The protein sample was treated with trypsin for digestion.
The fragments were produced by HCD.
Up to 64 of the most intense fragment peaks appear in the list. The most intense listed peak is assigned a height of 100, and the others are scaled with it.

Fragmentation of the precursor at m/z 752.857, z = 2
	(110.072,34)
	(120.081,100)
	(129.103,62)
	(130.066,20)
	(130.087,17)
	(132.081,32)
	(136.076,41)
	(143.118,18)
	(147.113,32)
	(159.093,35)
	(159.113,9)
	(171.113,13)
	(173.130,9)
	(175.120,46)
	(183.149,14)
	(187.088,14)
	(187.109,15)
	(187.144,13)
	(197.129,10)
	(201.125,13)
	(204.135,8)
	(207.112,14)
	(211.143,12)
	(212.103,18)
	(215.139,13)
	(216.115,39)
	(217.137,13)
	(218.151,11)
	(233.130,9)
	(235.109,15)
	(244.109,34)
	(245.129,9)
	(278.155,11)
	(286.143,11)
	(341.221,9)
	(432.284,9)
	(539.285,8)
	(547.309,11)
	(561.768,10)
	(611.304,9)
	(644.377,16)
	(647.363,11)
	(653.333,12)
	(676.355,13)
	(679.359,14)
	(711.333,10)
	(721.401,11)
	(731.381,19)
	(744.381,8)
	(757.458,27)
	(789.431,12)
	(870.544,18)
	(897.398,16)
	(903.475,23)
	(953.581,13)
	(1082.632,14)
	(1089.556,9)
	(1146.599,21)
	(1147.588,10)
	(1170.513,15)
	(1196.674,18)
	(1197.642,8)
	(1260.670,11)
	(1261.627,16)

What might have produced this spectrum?
GWDGWNLEDTLAK (confidence 0.99)

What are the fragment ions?
129.103 y1-H2O
216.115 a2
159.093 immonium W
244.109 b2
147.113 y1
903.475 y8
1146.599 y10
130.087 y1-NH3
1261.627 y11
676.355 y6
201.125 y2-NH3
789.431 y7
547.309 y5
218.151 y2
1089.556 y9
432.284 y4

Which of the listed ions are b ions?
b2.

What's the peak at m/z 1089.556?
m/z 1089.556 represents y9, namely the last 9 residues (WNLEDTLAK), charge 1+.